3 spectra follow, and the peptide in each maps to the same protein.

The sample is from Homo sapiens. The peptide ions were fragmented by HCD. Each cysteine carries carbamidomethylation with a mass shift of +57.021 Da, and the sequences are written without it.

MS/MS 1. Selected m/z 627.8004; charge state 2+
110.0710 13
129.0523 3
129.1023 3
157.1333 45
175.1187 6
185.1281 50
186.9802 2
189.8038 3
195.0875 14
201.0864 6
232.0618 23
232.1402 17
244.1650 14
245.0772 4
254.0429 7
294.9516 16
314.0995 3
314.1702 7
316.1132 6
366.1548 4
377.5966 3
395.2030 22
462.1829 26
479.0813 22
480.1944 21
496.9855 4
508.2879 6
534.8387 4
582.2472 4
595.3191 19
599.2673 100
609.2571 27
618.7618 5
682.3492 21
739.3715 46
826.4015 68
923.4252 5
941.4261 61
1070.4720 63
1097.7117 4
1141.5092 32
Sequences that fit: {"LAEDSGSSLYGR": "99%"}
What each peak is:
110.0710 13 n/a
129.0523 3 n/a
129.1023 3 n/a
157.1333 45 a2
175.1187 6 y1
185.1281 50 b2
186.9802 2 n/a
189.8038 3 n/a
195.0875 14 n/a
201.0864 6 internal AE
232.0618 23 n/a
232.1402 17 y2
244.1650 14 n/a
245.0772 4 internal ED
254.0429 7 n/a
294.9516 16 n/a
314.0995 3 n/a
314.1702 7 b3
316.1132 6 internal AED
366.1548 4 n/a
377.5966 3 n/a
395.2030 22 y3
462.1829 26 n/a
479.0813 22 n/a
480.1944 21 n/a
496.9855 4 n/a
508.2879 6 y4
534.8387 4 n/a
582.2472 4 n/a
595.3191 19 y5
599.2673 100 n/a
609.2571 27 n/a
618.7618 5 n/a
682.3492 21 y6
739.3715 46 y7
826.4015 68 y8
923.4252 5 y9-H2O
941.4261 61 y9
1070.4720 63 y10
1097.7117 4 n/a
1141.5092 32 y11

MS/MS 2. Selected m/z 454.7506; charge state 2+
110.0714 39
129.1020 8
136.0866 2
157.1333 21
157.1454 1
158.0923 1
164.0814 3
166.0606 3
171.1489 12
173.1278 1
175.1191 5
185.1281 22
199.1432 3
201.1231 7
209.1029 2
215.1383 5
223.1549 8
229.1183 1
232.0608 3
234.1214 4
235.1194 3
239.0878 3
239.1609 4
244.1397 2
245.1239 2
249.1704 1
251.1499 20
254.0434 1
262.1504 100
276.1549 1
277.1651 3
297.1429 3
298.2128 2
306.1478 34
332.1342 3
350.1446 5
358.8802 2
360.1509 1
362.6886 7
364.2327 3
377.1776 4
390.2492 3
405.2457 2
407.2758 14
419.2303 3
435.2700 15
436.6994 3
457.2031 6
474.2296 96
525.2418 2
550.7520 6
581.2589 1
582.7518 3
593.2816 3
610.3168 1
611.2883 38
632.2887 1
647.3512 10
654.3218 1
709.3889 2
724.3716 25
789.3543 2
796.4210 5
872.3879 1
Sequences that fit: {"ALLHPDSR": "99%"}
What each peak is:
110.0714 39 imm H
129.1020 8 n/a
136.0866 2 n/a
157.1333 21 a2
157.1454 1 n/a
158.0923 1 y1-NH3
164.0814 3 n/a
166.0606 3 n/a
171.1489 12 n/a
173.1278 1 n/a
175.1191 5 y1
185.1281 22 b2
199.1432 3 n/a
201.1231 7 n/a
209.1029 2 n/a
215.1383 5 n/a
223.1549 8 internal LH-CO
229.1183 1 n/a
232.0608 3 n/a
234.1214 4 n/a
235.1194 3 internal HP
239.0878 3 n/a
239.1609 4 n/a
244.1397 2 y2-H2O
245.1239 2 y2-NH3
249.1704 1 n/a
251.1499 20 internal LH
254.0434 1 n/a
262.1504 100 y2
276.1549 1 n/a
277.1651 3 n/a
297.1429 3 y5-H2O²⁺
298.2128 2 b3
306.1478 34 y5²⁺
332.1342 3 n/a
350.1446 5 internal HPD
358.8802 2 n/a
360.1509 1 y3-NH3
362.6886 7 y6²⁺
364.2327 3 internal LLH
377.1776 4 y3
390.2492 3 n/a
405.2457 2 n/a
407.2758 14 a4
419.2303 3 y7²⁺
435.2700 15 b4
436.6994 3 n/a
457.2031 6 y4-NH3
474.2296 96 y4
525.2418 2 n/a
550.7520 6 n/a
581.2589 1 n/a
582.7518 3 n/a
593.2816 3 y5-H2O
610.3168 1 n/a
611.2883 38 y5
632.2887 1 n/a
647.3512 10 b6
654.3218 1 n/a
709.3889 2 n/a
724.3716 25 y6
789.3543 2 n/a
796.4210 5 n/a
872.3879 1 n/a

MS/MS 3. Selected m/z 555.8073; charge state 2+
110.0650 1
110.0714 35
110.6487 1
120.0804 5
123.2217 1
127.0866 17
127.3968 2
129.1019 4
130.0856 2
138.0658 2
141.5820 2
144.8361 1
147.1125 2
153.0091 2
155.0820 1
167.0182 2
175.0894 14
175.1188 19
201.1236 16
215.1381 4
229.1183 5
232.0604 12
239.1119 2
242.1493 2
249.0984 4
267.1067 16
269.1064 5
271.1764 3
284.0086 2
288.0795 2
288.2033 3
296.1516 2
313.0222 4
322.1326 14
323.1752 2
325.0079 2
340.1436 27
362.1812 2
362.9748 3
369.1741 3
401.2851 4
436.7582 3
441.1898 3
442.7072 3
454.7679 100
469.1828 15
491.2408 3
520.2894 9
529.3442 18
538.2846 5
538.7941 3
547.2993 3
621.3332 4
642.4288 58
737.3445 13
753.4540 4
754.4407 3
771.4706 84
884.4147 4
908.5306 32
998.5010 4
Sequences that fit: {"AMHELQLIR": "99%"}
What each peak is:
110.0650 1 n/a
110.0714 35 imm H
110.6487 1 n/a
120.0804 5 n/a
123.2217 1 n/a
127.0866 17 n/a
127.3968 2 n/a
129.1019 4 n/a
130.0856 2 n/a
138.0658 2 n/a
141.5820 2 n/a
144.8361 1 n/a
147.1125 2 n/a
153.0091 2 n/a
155.0820 1 n/a
167.0182 2 n/a
175.0894 14 a2
175.1188 19 y1
201.1236 16 n/a
215.1381 4 n/a
229.1183 5 n/a
232.0604 12 n/a
239.1119 2 internal HE-CO
242.1493 2 internal LQ
249.0984 4 internal HE-H2O
267.1067 16 internal HE
269.1064 5 internal MH
271.1764 3 y2-NH3
284.0086 2 n/a
288.0795 2 n/a
288.2033 3 y2
296.1516 2 n/a
313.0222 4 n/a
322.1326 14 b3-H2O
323.1752 2 n/a
325.0079 2 n/a
340.1436 27 b3
362.1812 2 n/a
362.9748 3 n/a
369.1741 3 n/a
401.2851 4 y3
436.7582 3 n/a
441.1898 3 a4
442.7072 3 n/a
454.7679 100 y7²⁺
469.1828 15 b4
491.2408 3 n/a
520.2894 9 y8²⁺
529.3442 18 y4
538.2846 5 n/a
538.7941 3 n/a
547.2993 3 precursor-NH3²⁺
621.3332 4 n/a
642.4288 58 y5
737.3445 13 n/a
753.4540 4 y6-H2O
754.4407 3 y6-NH3
771.4706 84 y6
884.4147 4 n/a
908.5306 32 y7
998.5010 4 n/a

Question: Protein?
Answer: Protein APCDD1 (APCDD1, Q8J025).

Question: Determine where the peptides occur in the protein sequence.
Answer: ALLHPDSR (26-33), AMHELQLIR (205-213), LAEDSGSSLYGR (476-487).

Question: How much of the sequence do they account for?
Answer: 29 of 514 residues, which is 6%.